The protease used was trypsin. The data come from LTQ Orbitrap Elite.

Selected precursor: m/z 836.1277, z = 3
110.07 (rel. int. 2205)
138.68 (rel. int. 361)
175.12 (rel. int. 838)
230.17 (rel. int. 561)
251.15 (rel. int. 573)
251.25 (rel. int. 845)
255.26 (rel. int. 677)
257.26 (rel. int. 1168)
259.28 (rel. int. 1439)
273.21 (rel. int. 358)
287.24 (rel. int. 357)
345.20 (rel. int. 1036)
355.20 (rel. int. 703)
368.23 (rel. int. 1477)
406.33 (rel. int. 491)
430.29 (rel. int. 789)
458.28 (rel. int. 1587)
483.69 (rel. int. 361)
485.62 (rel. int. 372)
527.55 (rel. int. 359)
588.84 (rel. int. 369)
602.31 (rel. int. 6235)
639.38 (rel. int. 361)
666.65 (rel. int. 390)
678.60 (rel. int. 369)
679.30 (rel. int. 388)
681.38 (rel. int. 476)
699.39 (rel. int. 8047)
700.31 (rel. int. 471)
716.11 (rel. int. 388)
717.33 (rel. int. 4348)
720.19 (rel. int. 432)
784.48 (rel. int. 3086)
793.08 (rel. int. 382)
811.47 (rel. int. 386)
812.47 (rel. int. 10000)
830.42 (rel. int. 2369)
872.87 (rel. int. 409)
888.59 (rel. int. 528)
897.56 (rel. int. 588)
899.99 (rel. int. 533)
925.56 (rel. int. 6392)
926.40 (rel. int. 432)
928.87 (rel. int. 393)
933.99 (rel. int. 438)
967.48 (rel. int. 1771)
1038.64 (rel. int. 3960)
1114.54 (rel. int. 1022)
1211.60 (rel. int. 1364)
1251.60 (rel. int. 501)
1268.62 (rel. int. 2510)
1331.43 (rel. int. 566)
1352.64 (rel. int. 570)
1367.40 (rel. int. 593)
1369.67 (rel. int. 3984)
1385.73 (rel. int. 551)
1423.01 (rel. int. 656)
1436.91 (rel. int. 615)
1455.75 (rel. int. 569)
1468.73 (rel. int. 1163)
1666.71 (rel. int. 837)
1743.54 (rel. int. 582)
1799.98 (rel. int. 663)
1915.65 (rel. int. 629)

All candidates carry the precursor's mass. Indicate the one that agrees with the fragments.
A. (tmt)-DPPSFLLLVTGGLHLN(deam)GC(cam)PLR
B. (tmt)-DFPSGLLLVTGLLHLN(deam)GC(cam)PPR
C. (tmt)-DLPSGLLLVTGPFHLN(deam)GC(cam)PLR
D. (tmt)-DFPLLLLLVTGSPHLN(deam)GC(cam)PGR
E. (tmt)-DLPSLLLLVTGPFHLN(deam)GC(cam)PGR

Candidate C. Per candidate, the matched b and y ions number 6 for A, 2 for B, 16 for C, 3 for D and 3 for E.

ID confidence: confident
Peak labels: H immonium 110.07, y1 175.12, tag ion 230.17, int HL 251.15, b1 345.20, int LPSG 355.20, y3-NH3 368.23, a2 430.29, b2 458.28, y5 602.31, b5-H2O 681.38, b5 699.39, y6-NH3 700.31, y6 717.33, a6 784.48, b6 812.47, y7 830.42, a7 897.56, b7 925.56, y8 967.48, b8 1038.64, y9 1114.54, y10 1211.60, y11-NH3 1251.60, y11 1268.62, y12-NH3 1352.64, y12 1369.67, y13 1468.73